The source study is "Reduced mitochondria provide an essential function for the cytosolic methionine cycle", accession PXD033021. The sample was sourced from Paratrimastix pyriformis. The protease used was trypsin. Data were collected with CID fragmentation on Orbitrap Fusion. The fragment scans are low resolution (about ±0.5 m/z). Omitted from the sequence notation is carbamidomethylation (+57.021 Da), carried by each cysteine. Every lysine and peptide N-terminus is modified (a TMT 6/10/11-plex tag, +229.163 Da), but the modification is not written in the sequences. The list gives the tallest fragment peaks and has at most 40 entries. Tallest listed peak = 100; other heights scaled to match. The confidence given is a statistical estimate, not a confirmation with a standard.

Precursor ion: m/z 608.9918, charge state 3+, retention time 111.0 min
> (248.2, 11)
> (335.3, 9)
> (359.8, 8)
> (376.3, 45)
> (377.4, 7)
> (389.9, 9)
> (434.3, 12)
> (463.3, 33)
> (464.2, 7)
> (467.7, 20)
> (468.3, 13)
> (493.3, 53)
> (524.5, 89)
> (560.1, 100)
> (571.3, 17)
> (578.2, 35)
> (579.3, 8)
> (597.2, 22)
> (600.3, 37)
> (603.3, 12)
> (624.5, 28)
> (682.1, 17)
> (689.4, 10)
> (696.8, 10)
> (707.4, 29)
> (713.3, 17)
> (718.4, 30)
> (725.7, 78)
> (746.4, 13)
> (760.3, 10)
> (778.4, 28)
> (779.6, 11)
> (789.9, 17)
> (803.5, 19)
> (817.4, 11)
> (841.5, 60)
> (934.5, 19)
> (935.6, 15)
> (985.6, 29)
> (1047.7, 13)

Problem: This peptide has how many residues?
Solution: 13 amino acid residues.

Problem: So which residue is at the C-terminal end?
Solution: K = lysine.

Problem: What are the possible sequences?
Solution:
1. MGGLSQMIAEDSK - 0.99

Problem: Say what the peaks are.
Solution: 560.1 (b9++) | 524.5 (b8++) | 725.7 (b12++) | 376.3 (y1) | 578.2 (y3) | 463.3 (y2) | 707.4 (y4) | 624.5 (b10++) | 778.4 (y5) | 467.7 (b7++) | 934.5 (b7) | 803.5 (b6) | 682.1 (b11++) | 1047.7 (b8) | 603.3 (precursor-H2O+++) | 779.6 (y5 isotope) | 760.3 (y5-H2O) | 689.4 (y4-H2O) | 389.9 (y5++) | 579.3 (y3 isotope) | 464.2 (y2 isotope) | 377.4 (y1 isotope)

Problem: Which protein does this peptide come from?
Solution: Uncharacterized protein (PAPYR_8117, A0ABQ8UGT9), residues 523 to 535.